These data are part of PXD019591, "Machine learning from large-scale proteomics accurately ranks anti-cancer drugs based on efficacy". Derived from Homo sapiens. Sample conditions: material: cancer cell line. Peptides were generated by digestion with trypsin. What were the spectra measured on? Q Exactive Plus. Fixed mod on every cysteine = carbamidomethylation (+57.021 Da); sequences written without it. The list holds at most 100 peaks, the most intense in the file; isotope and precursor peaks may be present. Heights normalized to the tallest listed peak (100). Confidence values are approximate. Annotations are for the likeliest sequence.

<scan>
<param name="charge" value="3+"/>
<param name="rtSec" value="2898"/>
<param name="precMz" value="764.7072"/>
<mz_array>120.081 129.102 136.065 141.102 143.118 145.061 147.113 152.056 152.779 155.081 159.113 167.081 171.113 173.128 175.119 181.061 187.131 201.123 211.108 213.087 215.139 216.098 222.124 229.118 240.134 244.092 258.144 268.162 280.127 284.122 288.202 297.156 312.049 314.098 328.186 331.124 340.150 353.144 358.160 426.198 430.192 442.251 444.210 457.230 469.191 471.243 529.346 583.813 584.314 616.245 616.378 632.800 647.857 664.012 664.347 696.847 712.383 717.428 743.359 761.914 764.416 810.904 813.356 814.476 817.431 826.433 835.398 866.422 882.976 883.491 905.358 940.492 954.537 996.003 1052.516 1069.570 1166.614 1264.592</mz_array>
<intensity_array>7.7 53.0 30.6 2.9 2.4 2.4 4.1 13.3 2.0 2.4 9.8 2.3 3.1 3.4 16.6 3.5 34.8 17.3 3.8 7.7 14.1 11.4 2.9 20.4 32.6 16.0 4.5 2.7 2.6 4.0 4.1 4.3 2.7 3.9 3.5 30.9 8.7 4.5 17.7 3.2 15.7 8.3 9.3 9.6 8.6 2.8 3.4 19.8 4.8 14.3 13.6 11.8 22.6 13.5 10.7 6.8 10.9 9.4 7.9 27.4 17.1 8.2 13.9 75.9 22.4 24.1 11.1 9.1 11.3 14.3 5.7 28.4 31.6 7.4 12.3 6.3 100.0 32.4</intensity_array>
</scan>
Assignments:
175.119	y1
288.202	y2
529.346	y4
616.378	y5
717.428	y6
814.476	y7
1052.516	y9
1264.592	y11
632.800	y11++
696.847	y12++
810.904	y14++
430.192	b4
883.491	y8-H3PO4
442.251	y8-H3PO4++
954.537	y9-H3PO4
1069.570	y10-H3PO4
1166.614	y11-H3PO4
583.813	y11-H3PO4++
647.857	y12-H3PO4++
712.383	y13-H3PO4++
761.914	y14-H3PO4++
826.433	y15-H3PO4++
866.422	y15-H2O++
882.976	y16-H3PO4++
940.492	y17-H3PO4++
297.156	b3-H2O
159.113	a2
173.128	int(SL-CO)
201.123	int(SL)
213.087	int(PD)
216.098	int(SQ)
229.118	int(DL)
240.134	int(EK-H2O)
244.092	int(QD)
258.144	int(EK)
284.122	int(PDA)
331.124	int(SQD)
340.150	int(DLE-H2O)
358.160	int(DLE)
444.210	int(SQDL)
457.230	int(DLEV)
471.243	int(LEVE)
584.314	y11-H3PO4++ iso1
Best match: VSQDLEVEKPDAS[Phospho]PTSLQLR - confident, 99%
Modified residues: phosphorylation on S13
Theoretical neutral mass: 2291.1046 Da
Mass error: -2.1 ppm
Intensity explained: 68%
Bond coverage: 11 of 19
From protein: SAM and SH3 domain-containing protein 1 (SASH1, O94885)
Residues: 89-108
Taxon: Homo sapiens
Precursor neutral mass: 2291.100 Da
Order taken from the database: V1-D4, L5-E6, V7-E8, P10-D11, A12-S13, L17-Q18